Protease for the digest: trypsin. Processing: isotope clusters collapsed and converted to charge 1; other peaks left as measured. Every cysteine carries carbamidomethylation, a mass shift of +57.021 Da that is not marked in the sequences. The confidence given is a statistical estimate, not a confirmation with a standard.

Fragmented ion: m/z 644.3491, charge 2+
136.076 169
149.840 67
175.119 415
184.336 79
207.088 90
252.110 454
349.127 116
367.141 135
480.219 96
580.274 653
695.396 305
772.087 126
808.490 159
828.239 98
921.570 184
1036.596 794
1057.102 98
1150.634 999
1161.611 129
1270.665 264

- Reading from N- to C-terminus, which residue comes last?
  That is arginine (R).

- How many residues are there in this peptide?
  11 amino acid residues.

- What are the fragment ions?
  175.119 -> y1; 695.396 -> y6; 808.490 -> y7; 921.570 -> y8; 1036.596 -> y9; 1150.634 -> y10; 252.110 -> b2; 367.141 -> b3; 480.219 -> b4; 349.127 -> b3-H2O

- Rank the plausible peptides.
  HNDLLANVVHR
Match probability: 0.99

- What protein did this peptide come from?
  Pseudouridylate synthase RPUSD2 (LOC118273278, A0A9R0DS34, Spodoptera frugiperda), residues 245 to 255 (not unique: other genes encoding it, 2).

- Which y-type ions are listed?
  y1, y6, y7, y8, y9 and y10.